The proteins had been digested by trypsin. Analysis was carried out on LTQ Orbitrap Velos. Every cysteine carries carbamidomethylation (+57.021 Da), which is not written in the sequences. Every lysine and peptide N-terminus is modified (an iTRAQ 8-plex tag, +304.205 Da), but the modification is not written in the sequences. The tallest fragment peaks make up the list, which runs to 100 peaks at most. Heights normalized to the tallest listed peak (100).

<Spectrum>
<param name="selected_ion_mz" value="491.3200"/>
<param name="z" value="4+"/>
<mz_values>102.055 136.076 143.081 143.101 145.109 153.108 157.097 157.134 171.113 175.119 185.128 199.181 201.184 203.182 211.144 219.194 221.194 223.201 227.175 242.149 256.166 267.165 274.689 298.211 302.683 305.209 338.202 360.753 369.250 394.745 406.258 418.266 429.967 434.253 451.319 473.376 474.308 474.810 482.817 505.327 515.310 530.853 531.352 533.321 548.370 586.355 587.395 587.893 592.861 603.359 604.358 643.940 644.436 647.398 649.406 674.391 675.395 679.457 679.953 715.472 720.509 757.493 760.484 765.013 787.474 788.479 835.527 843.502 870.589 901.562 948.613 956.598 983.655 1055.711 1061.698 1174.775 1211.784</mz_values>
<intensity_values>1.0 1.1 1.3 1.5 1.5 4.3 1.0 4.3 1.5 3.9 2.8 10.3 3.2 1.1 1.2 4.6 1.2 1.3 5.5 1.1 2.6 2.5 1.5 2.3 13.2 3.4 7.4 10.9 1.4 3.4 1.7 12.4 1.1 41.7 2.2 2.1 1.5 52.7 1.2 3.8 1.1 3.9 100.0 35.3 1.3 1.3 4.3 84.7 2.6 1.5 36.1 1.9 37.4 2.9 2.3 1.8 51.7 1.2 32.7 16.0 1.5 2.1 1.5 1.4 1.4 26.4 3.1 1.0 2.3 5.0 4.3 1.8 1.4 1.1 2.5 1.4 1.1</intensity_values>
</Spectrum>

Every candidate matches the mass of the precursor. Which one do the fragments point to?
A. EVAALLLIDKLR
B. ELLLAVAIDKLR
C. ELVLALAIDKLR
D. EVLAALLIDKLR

A - EVAALLLIDKLR.

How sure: 99%
Identified fragments: 102.055 Imm-E; 143.081 internal AA; 157.134 internal AL-CO; 171.113 internal VA; 175.119 y1; 185.128 internal AL; 199.181 internal LL-CO; 227.175 internal LL; 242.149 internal VAA; 256.166 internal AAL; 298.211 internal ALL; 305.209 tag ion; 360.753 y3(2+); 369.250 internal AALL; 406.258 a1; 418.266 y4(2+); 434.253 b1; 474.810 y5(2+); 505.327 a2; 515.310 b2-H2O; 531.352 y6(2+); 533.321 b2; 586.355 b3-H2O; 587.893 y7(2+); 604.358 b3; 644.436 y8(2+); 647.398 a4; 675.395 b4; 679.953 y9(2+); 715.472 y10(2+); 720.509 y3; 760.484 a5; 765.013 y11(2+); 788.479 b5; 835.527 y4; 901.562 b6; 948.613 y5; 1061.698 y6; 1174.775 y7